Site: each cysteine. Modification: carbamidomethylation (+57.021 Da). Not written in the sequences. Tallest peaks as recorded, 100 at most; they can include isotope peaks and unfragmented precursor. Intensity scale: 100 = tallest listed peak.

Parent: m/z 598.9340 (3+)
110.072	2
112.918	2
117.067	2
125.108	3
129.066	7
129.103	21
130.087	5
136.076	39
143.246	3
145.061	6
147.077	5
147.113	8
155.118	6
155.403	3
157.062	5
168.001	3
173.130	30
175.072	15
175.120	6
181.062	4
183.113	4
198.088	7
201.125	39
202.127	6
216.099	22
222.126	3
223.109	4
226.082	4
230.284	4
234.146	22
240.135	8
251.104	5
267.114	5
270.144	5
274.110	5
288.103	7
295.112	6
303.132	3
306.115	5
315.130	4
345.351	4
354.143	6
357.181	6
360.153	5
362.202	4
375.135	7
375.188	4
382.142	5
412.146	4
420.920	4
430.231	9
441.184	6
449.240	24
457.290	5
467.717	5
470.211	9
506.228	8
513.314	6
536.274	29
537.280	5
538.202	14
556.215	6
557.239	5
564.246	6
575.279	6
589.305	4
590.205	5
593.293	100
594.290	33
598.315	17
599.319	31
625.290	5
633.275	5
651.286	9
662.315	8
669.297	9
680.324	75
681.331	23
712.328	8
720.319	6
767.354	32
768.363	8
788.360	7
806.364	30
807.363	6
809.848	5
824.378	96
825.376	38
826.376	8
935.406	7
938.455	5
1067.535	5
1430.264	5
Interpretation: LSSSMYSSQGSSGSSQSK (secure, 99%)
PTMs: none
Elemental formula: C70H115N21O32S
Share of listed intensity explained: 73%
Organism: Homo sapiens
Neutral mass: 1793.780 Da
Identified fragments:
- 117.067: internal GS-CO
- 129.103: y1-H2O
- 130.087: y1-NH3
- 136.076: imm(Y)
- 145.061: internal GS
- 147.077: internal SS-CO
- 147.113: y1
- 157.062: internal SS-H2O
- 173.130: a2
- 175.072: internal SS
- 183.113: b2-H2O
- 198.088: internal SQ-H2O
- 201.125: b2
- 202.127: b2 isotope
- 216.099: internal SQ
- 223.109: internal YS-CO
- 234.146: y2
- 251.104: internal YS
- 270.144: b3-H2O
- 288.103: internal SSM-H2O
- 295.112: internal MY
- 303.132: internal SSQ
- 306.115: internal SSM
- 357.181: b4-H2O
- 360.153: internal SSQG
- 362.202: y3
- 375.188: b4
- 382.142: internal SMY
- 449.240: y4
- 467.717: y10-H2O 2+
- 506.228: b5
- 536.274: y5
- 537.280: y5 isotope
- 575.279: y6-H2O
- 593.293: y6
- 651.286: b6-H2O
- 662.315: y7-H2O
- 669.297: b6
- 680.324: y7
- 681.331: y7 isotope
- 767.354: y8
- 768.363: y8 isotope
- 806.364: y9-H2O
- 807.363: y9-H2O isotope
- 824.378: y9
- 825.376: y9 isotope
- 826.376: y9 2nd isotope
- 935.406: y10-NH3

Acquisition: The sample under study is from Homo sapiens. Proteins were cut into peptides with trypsin. Fragmentation technique: HCD.